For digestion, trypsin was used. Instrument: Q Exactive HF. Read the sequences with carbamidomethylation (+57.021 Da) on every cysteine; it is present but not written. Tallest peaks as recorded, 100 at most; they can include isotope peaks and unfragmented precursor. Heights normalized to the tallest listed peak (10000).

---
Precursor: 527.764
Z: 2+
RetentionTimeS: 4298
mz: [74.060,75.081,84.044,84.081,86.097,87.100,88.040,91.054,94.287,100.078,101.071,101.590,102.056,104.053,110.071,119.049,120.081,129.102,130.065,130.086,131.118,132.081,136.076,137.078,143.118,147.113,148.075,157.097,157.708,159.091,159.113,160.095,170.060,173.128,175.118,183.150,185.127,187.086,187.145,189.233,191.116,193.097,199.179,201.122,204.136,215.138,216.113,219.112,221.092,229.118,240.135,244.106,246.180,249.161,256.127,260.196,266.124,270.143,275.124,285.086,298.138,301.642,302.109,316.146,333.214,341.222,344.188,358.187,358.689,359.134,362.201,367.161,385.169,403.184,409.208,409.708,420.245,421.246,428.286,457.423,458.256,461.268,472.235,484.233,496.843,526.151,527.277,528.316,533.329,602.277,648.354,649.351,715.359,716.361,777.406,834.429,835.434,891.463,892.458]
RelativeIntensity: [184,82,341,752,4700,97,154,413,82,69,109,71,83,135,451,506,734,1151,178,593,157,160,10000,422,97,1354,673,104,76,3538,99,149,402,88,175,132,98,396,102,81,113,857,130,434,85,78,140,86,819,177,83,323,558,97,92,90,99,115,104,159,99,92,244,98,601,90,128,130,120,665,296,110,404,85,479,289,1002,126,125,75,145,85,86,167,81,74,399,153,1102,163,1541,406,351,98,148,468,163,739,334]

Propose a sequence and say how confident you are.
YGWDISSVK, 99%

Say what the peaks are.
84.08 → immonium K-NH3
86.10 → immonium L/I
87.10 → immonium L/I isotope
88.04 → immonium D
129.10 → y1-H2O
130.09 → y1-NH3
136.08 → immonium Y
137.08 → immonium Y isotope
147.11 → y1
159.09 → immonium W
160.10 → immonium W isotope
173.13 → internal IS-CO
193.10 → a2
201.12 → internal IS
216.11 → internal GW-CO
221.09 → b2
229.12 → internal DI
244.11 → internal GW
246.18 → y2
333.21 → y3
359.13 → internal GWD
403.18 → internal DISS
409.21 → y7-NH3++
409.71 → y7-NH3++ isotope
420.25 → y4
421.25 → y4 isotope
533.33 → y5
648.35 → y6
834.43 → y7
835.43 → y7 isotope
891.46 → y8

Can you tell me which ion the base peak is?
Peak at m/z 136.076, assigned immonium Y: the immonium ion of tyrosine.